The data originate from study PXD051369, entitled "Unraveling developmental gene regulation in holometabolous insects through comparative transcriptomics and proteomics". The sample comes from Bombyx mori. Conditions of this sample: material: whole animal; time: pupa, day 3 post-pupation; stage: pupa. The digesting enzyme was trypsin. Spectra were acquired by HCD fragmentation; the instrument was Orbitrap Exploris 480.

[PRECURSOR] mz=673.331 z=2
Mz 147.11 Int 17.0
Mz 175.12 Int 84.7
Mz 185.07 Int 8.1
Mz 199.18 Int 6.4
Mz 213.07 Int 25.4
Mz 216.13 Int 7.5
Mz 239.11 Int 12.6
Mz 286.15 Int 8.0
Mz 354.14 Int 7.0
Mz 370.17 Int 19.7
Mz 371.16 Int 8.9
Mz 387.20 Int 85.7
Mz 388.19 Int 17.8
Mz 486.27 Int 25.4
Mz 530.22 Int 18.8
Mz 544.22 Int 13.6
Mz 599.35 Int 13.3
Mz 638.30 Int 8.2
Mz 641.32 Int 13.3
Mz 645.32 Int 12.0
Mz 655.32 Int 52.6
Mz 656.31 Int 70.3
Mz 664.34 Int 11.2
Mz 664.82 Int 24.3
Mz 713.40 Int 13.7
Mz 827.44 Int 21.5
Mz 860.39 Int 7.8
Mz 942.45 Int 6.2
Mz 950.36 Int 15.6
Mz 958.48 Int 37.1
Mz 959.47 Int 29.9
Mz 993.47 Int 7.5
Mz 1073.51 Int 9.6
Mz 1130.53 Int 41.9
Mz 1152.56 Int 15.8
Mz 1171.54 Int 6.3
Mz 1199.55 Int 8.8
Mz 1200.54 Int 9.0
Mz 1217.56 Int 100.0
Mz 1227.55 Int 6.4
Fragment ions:
175.12 → y1 +R
387.20 → y3 +PD
486.27 → y4 +V
599.35 → y5 +L
713.40 → y6 +N
827.44 → y7 +N
958.48 → y8 +M
1073.51 → y9 +D
1130.53 → y10 +G
1217.56 → y11 +S
216.13 → b2 +KS
860.39 → b8
959.47 → b9 +V
1171.54 → b11 +PD
1199.55 → y11-H2O
1200.54 → y11-NH3
370.17 → b4-H2O
942.45 → b9-NH3
664.82 → prec-NH3++
Top candidate: KSGDMNNLVPDR (prob. 0.99)
Modified residues: none; Calculated mass: 1344.6456 Da; Share of listed intensity explained: 61%; Precursor neutral mass: 1344.647 Da